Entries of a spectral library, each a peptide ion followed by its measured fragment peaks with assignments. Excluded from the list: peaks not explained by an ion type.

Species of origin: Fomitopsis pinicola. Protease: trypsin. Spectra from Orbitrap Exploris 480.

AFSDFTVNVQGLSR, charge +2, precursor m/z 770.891
120.080 = 0.97 (F immonium); 175.121 = 0.18 (y1); 191.118 = 0.74 (a2); 219.113 = 0.38 (b2); 262.153 = 0.23 (y2); 432.258 = 0.35 (y4); 560.315 = 0.47 (y5); 659.381 = 0.27 (y6);
773.426 = 0.67 (y7); 872.493 = 0.64 (y8); 973.548 = 1.00 (y9); 1120.612 = 0.76 (y10); 1322.684 = 0.46 (y12)
Probability: 0.99